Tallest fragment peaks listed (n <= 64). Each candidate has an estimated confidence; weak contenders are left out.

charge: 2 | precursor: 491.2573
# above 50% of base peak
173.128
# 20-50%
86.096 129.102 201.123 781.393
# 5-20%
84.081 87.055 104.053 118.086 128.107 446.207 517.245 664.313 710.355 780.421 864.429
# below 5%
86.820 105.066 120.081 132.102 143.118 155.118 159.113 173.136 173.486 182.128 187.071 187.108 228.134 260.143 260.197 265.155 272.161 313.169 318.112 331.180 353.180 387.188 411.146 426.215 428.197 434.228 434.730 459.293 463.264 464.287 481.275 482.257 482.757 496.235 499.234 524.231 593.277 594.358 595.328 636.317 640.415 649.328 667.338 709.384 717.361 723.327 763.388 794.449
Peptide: SIADMKAFV - 99%
Molecular formula: C44H72N10O13S
Monoisotopic mass: 980.5001 Da
Share of listed intensity explained: 70%
Backbone bonds with an ion: 6 of 8
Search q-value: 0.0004
Order not fixed by the main ion series: S1-I2, K6-A7
Assigned peaks: imm(K-NH3) 84.081 | imm(L/I) 86.096 | imm(M) 104.053 | y1 118.086 | imm(F) 120.081 | a2 173.128 | internal-AD 187.071 | b2 201.123 | internal-MK 260.143 | y2 265.155 | b3 272.161 | internal-ADM 318.112 | internal-MKA 331.180 | b4 387.188 | internal-ADMK 446.207 | y4 464.287 | p-H2O++ 482.257 | y5 595.328 | y6 710.355 | b7 717.361 | y7-H2O 763.388 | y7 781.393 | b8 864.429

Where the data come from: The biological material was derived from Homo sapiens. There was no protease digestion in this experiment. Tandem mass spectra were obtained on Orbitrap Fusion by means of HCD fragmentation.